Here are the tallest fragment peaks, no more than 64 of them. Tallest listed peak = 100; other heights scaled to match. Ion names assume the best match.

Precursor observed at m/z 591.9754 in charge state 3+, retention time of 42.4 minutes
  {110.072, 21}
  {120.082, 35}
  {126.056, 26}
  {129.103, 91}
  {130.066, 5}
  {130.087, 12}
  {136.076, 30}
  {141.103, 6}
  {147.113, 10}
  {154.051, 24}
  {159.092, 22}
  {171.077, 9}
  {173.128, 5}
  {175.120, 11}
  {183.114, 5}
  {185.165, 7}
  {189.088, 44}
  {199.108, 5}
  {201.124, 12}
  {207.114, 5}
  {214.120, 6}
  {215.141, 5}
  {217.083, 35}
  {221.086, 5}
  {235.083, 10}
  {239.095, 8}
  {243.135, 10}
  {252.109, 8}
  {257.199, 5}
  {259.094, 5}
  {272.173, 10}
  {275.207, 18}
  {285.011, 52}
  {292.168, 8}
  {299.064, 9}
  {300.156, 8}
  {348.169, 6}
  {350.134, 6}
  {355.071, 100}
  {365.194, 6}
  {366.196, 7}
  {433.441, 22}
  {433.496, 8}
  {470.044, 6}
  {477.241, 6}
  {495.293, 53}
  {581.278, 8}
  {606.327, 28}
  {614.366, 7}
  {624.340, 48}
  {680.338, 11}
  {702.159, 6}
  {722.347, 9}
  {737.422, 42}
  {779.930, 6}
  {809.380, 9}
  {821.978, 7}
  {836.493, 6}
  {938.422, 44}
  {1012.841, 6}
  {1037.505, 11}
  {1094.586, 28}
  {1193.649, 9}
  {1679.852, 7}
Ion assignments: {"y1 +K": 147.11, "y2 +K": 275.21, "y4 +GY": 495.29, "y5 +E": 624.34, "y6 +L": 737.42, "y7 +V": 836.49, "y9 +Q(deam)E": 1094.59, "y10 +V": 1193.65, "b2 +SE": 217.08, "b5 +LNH": 581.28, "b6 +V": 680.34, "b7 +Q(deam)": 809.38, "b8 +E": 938.42, "b9 +V": 1037.51, "y1-H2O": 129.10, "y1-NH3": 130.09, "y2-H2O": 257.20, "y5-H2O": 606.33, "a2": 189.09, "int EL-CO": 215.14, "int EL": 243.14, "int NH": 252.11, "int Q(deam)E": 259.09, "int YK": 292.17, "int LEG": 300.16, "int EGY": 350.13, "int LNH": 365.19, "imm(H)": 110.07, "imm(Y)": 136.08}
Proposed peptides:
1) SELNHVQ(deam)EVLEGYKK (99%)
Mods: deamidation on Q7
Precursor error: +5.6 ppm
Share of listed intensity explained: 57%
Residues whose order the peaks leave open: S1-E2, L3-H5, G12-Y13

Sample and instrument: Material from Homo sapiens was analysed. Peptide fragmentation: HCD.